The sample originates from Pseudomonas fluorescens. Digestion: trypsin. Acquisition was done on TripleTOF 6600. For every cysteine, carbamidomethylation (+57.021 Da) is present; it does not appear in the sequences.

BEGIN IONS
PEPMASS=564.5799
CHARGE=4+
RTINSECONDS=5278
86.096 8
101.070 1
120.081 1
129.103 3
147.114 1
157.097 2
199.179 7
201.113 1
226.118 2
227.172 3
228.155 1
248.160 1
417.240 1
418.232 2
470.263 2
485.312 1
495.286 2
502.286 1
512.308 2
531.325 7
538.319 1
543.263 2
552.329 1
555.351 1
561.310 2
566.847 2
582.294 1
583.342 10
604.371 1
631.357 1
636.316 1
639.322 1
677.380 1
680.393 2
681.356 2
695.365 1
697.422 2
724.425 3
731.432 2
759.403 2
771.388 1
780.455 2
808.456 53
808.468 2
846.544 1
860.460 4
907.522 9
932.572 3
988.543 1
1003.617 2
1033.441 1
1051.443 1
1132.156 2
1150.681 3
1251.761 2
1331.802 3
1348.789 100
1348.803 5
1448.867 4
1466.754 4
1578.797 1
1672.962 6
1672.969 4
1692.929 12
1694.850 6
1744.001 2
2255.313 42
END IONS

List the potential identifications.
LLGVEAPQVPTFASLKDKLTK
Assignment confidence: 0.99

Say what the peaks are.
m/z 86.10: imm L/I
m/z 101.07: imm Q
m/z 120.08: imm F
m/z 129.10: y1-H2O
m/z 147.11: y1
m/z 157.10: internal-GV
m/z 199.18: a2
m/z 226.12: internal-PQ
m/z 227.17: b2
m/z 248.16: y2
m/z 512.31: b5
m/z 555.35: a6
m/z 566.85: y10-H2O²⁺
m/z 583.34: b6
m/z 604.37: y5
m/z 680.39: b7
m/z 724.43: y13²⁺
m/z 808.46: b8
m/z 907.52: b9
m/z 932.57: y8
m/z 1003.62: y9
m/z 1150.68: y10
m/z 1348.79: y12
m/z 1672.96: y15
m/z 1744.00: y16
m/z 2255.31: precursor

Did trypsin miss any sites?
The chain stayed uncut after K16 and K18, which makes 2.

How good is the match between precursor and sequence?
Taking 564.5807 as the calculated m/z, the error equals -1.4 ppm.